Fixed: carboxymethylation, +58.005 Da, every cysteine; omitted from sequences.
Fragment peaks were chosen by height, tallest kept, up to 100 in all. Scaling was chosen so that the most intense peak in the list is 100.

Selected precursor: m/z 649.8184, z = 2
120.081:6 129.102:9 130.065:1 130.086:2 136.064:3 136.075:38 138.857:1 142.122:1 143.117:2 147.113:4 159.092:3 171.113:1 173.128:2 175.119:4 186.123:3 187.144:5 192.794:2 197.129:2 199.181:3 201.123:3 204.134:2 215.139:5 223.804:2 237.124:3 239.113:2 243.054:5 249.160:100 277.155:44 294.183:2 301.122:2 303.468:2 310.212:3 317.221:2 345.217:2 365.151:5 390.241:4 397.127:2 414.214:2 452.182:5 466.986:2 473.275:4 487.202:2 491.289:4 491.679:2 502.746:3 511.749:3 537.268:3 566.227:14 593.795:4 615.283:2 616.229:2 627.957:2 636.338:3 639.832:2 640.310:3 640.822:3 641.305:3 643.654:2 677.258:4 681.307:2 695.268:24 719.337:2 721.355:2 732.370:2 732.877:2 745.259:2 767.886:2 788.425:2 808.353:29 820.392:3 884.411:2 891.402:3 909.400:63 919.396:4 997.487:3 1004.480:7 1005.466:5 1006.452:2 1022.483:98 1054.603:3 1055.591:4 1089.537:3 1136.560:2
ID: YILTLENSCGK - 99%
Modifications: only the fixed ones
Formula: C56H91N13O20S
Monoisotopic mass: 1297.6224 Da
Explained intensity: 79%
Measured neutral mass: 1297.622 Da
Stretches of unproven order: Y1-I2
Assignments:
147.113: y1
204.134: y2
365.151: y3
452.182: y4
566.227: y5
695.268: y6
808.353: y7
909.400: y8
1022.483: y9
511.749: y9(2+)
277.155: b2
390.241: b3
491.289: b4
129.102: y1-H2O
130.086: y1-NH3
186.123: y2-H2O
677.258: y6-H2O
891.402: y8-H2O
1004.480: y9-H2O
1005.466: y9-NH3
502.746: y9-H2O(2+)
473.275: b4-H2O
249.160: a2
640.822: prec-H2O(2+)
641.305: prec-NH3(2+)
187.144: internal-LT-CO
197.129: internal-LT-H2O
215.139: internal-LT
136.075: immonium Y

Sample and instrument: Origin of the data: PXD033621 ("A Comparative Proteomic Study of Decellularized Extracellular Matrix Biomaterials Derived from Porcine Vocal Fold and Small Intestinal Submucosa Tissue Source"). Source organism: Sus scrofa. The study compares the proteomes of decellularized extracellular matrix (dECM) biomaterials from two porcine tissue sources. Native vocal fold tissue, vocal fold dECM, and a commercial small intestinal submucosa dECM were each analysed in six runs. Sample conditions: material: vocal fold; treatment: decellularized. Proteins were digested with trypsin. Source instrument: Orbitrap Fusion.